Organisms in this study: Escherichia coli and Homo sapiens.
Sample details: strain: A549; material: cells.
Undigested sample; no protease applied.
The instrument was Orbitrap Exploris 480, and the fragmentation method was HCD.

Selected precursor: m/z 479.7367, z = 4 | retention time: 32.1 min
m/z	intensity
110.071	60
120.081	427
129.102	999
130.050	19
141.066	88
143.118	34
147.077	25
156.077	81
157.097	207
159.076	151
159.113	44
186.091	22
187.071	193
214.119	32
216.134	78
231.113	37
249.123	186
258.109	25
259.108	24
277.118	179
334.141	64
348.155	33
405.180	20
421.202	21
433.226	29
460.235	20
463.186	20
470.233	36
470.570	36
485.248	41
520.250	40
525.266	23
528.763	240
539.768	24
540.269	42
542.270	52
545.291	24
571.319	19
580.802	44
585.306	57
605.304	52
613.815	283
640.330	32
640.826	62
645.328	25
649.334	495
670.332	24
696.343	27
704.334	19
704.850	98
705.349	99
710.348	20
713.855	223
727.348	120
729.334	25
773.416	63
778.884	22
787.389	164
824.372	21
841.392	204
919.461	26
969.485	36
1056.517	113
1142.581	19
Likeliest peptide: GVGEFEAGISKNGQTREH (confidence 99%)
PTMs: none
Calculated mass: 1914.9184 Da
Cleavages seen: 14 of 17
Peak assignments:
110.071	60	H immonium
120.081	427	F immonium
129.102	999	a(2)
130.050	19	none
141.066	88	none
143.118	34	none
147.077	25	none
156.077	81	y(1)
157.097	207	b(2)
159.076	151	internal GE-28
159.113	44	none
186.091	22	none
187.071	193	internal GE
214.119	32	b(3)
216.134	78	internal SK
231.113	37	none
249.123	186	internal EF-28
258.109	25	internal EAG
259.108	24	internal EF-18
277.118	179	internal EF
334.141	64	internal GEF
348.155	33	internal FEA
405.180	20	internal FEAG
421.202	21	y(7)^2
433.226	29	y(12)^3
460.235	20	none
463.186	20	none
470.233	36	none
470.570	36	none
485.248	41	y(8)^2
520.250	40	y(9)-17^2
525.266	23	y(14)^3
528.763	240	y(9)^2
539.768	24	none
540.269	42	none
542.270	52	y(4)
545.291	24	none
571.319	19	none
580.802	44	none
585.306	57	y(10)^2
605.304	52	y(11)-17^2
613.815	283	y(11)^2
640.330	32	y(12)-18^2
640.826	62	y(12)-17^2
645.328	25	none
649.334	495	y(12)^2
670.332	24	y(5)
696.343	27	none
704.334	19	none
704.850	98	y(13)-18^2
705.349	99	y(13)-18^2+i
710.348	20	none
713.855	223	y(13)^2
727.348	120	y(6)
729.334	25	none
773.416	63	none
778.884	22	none
787.389	164	y(14)^2
824.372	21	y(7)-17
841.392	204	y(7)
919.461	26	none
969.485	36	y(8)
1056.517	113	y(9)
1142.581	19	none